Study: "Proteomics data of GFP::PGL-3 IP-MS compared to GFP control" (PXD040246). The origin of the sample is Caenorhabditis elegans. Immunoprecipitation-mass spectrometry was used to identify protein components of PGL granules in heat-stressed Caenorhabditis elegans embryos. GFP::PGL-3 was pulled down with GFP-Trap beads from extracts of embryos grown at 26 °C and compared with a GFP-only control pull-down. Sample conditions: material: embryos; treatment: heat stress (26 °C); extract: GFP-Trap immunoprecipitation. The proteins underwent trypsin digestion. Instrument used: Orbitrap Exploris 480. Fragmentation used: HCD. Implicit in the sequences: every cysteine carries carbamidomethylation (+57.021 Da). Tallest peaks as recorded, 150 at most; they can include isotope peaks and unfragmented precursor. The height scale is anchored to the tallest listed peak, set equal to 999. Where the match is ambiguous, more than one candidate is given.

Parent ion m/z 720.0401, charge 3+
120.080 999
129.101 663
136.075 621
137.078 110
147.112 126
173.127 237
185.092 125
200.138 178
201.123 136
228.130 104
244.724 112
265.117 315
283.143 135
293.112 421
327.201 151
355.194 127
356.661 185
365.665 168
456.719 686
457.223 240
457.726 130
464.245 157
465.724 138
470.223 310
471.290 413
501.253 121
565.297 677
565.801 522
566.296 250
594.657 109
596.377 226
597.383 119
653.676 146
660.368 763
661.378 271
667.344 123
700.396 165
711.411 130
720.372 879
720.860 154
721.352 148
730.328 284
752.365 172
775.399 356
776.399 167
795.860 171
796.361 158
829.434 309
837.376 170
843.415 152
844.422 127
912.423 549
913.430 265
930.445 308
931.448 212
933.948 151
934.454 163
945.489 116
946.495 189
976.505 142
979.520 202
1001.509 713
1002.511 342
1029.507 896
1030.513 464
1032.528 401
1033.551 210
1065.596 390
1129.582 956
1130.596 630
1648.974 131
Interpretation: CNRPTTISVPSGIDPVGM[Oxidation]LK
Reliability: almost certain
Chemical formula: C91H156N26O30S2
Monoisotopic mass: 2157.0922 Da
Precursor error: +2.9 ppm
Intensity explained: 57%
Taxon: Caenorhabditis elegans
Neutral mass: 2157.098 Da
Stretches of unproven order: C1-T6, G12-I13, P15-V16, G17-L19
Interpreted peaks: 1129.58 -> y11 | 1029.51 -> b9 | 660.37 -> y6 | 1001.51 -> a9 | 456.72 -> b8-H2O++ | 565.30 -> y11++ | 129.10 -> y1-H2O | 912.42 -> b8-H2O | 565.80 -> y11++ isotope | 1030.51 -> b9 isotope | 1032.53 -> y10 | 775.40 -> y7 | 1002.51 -> a9 isotope | 470.22 -> internal PSGID | 930.45 -> b8 | 730.33 -> b6 | 913.43 -> b8-H2O isotope | 457.22 -> b8-H2O++ isotope | 173.13 -> internal IS-CO | 596.38 -> y6-CH4SO | 931.45 -> b8 isotope | 356.66 -> b6-H2O++ | 365.67 -> b6++ | 776.40 -> y7 isotope | 464.25 -> y4 | 843.42 -> b7 | 465.72 -> b8++ | 201.12 -> internal IS | 457.73 -> b8-H2O++ 2nd isotope | 844.42 -> b7 isotope | 355.19 -> internal PSGI | 147.11 -> y1 | 185.09 -> internal PS | 597.38 -> y6-CH4SO isotope | 945.49 -> y9